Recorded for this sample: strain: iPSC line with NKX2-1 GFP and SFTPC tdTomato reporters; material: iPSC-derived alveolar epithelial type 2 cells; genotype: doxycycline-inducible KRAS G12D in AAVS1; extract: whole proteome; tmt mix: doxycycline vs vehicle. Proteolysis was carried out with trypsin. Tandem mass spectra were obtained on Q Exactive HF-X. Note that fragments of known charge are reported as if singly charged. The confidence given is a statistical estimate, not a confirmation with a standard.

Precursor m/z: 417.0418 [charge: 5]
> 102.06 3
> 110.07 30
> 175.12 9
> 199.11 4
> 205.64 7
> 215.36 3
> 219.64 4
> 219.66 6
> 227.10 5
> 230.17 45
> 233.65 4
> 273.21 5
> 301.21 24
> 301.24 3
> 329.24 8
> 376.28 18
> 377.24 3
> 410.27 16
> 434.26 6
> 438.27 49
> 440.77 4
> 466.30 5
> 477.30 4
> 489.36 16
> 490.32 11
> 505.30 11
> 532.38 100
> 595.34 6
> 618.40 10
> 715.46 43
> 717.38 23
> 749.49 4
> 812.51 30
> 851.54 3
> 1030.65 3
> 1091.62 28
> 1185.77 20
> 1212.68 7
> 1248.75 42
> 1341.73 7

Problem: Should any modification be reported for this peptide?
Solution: Yep: a TMT 6/10/11-plex tag on the N-terminus, a TMT 6/10/11-plex tag on K6 and a TMT 6/10/11-plex tag on K11.

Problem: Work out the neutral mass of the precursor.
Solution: 2080.173 Da; that is (m/z − 1.00728) times 5.

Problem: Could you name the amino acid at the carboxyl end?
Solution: Lysine, i.e. K.

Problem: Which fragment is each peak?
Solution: 102.06 imm(E), 110.07 imm(H), 230.17 tag ion, 233.65 b2^2, 301.24 a1, 329.24 b1, 376.28 y1, 466.30 b2, 490.32 y2, 595.34 b3, 1212.68 b6, 1341.73 b7

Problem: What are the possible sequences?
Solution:
1. [TMT6plex]-VHEMEK[TMT6plex]EHLNK[TMT6plex] (firm)